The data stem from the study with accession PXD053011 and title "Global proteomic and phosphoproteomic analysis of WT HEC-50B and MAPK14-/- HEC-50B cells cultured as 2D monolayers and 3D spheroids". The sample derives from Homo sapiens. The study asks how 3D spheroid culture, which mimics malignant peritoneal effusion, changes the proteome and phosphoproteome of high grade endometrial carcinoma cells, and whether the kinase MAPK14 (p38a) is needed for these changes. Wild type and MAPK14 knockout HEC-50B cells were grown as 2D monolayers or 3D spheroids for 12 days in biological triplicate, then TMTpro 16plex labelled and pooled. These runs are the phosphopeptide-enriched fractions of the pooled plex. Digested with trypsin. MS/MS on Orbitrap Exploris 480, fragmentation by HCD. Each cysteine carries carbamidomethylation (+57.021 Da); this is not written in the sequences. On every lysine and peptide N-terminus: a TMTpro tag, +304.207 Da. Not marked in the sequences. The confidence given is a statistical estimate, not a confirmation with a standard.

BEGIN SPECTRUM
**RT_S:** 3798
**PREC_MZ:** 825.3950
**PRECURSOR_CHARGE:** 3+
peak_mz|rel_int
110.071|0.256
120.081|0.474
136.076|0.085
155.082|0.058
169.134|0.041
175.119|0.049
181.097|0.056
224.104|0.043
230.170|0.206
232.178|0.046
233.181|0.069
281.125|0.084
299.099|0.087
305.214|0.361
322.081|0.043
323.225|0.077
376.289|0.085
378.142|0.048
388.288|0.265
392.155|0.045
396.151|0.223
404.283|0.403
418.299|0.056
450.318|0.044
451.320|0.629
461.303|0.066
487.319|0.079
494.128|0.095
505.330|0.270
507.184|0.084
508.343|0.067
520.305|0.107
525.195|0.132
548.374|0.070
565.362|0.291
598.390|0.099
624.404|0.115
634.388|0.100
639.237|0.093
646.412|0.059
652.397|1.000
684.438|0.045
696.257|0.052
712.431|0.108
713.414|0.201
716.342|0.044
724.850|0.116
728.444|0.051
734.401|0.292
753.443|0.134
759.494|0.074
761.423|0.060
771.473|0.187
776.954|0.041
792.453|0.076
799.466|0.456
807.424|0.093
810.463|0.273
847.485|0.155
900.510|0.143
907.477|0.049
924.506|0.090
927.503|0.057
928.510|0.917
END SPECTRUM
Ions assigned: 120.081 [imm F]; 155.082 [int PG]; 305.214 [whole tag]; 322.081 [int PGS[+79.9663]]; 376.289 [a1]; 404.283 [b1]; 451.320 [y1]; 487.319 [b2-H2O]; 494.128 [int PGS[+79.9663]GD]; 505.330 [b2]; 565.362 [y2]; 624.404 [a3]; 634.388 [b3-H2O]; 652.397 [b3]; 724.850 [y12-H3PO4++]; 753.443 [y4]; 771.473 [a4]; 792.453 [y5-H2O]; 799.466 [b4]; 810.463 [y5]; 900.510 [a5]; 907.477 [y6-NH3]; 924.506 [y6]; 928.510 [b5]
Putative IDs:
  VTFFEPGS[+79.9663]GDENGTSNK | 0.99
PTMs: phosphorylation on S8
Precursor mass error: -1.1 ppm
Cleavages seen: 10 of 16
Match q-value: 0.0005